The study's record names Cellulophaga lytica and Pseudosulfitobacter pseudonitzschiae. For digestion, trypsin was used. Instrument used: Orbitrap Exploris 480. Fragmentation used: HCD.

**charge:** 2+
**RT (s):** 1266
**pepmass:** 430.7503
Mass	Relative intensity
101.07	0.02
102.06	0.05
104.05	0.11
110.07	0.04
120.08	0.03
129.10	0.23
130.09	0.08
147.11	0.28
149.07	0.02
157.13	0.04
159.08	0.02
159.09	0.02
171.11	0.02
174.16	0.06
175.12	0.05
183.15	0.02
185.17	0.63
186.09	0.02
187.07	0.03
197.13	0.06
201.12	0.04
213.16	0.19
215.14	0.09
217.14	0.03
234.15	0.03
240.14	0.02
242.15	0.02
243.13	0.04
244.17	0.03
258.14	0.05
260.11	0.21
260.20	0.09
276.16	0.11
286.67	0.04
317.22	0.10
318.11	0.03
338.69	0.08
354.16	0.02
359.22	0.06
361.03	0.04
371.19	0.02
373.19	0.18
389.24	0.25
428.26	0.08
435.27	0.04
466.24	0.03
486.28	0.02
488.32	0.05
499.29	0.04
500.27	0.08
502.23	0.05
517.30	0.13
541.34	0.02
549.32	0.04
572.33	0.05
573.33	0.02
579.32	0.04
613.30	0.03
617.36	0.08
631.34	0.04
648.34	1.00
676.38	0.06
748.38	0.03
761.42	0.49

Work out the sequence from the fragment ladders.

Precursor m/z 430.7503, charge 2+, neutral mass 859.486 Da.

y-ion series, C-terminus onward, starting at 19.018 (water plus a proton):
y1 147.11: +128.09 = K
y2 276.16: +129.05 = E
y3 389.24: +113.08 = L/I
y4 517.30: +128.06 = Q
y5 648.34: +131.04 = M
y6 761.42: +113.08 = L/I
MH+ minus the last y ion: 99.07 = V

Spectrum assigned to VLMQIEK (calc. 859.484 Da). The mass differences alone cannot distinguish L from I.

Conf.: 99%
Peak annotations: 101.07 -> Q immonium, 102.06 -> E immonium, 104.05 -> M immonium, 129.10 -> y1-H2O+, 130.09 -> y1-NH3+, 147.11 -> y1+, 185.17 -> a2+, 213.16 -> b2+, 215.14 -> internal IE-CO, 242.15 -> internal QI, 243.13 -> internal IE, 258.14 -> y2-H2O+, 260.11 -> internal MQ, 276.16 -> y2+, 371.19 -> internal QIE, 373.19 -> internal LMQ, 389.24 -> y3+, 486.28 -> internal LMQI, 499.29 -> y4-H2O+, 500.27 -> y4-NH3+, 502.23 -> internal MQIE, 517.30 -> y4+, 648.34 -> y5+, 761.42 -> y6+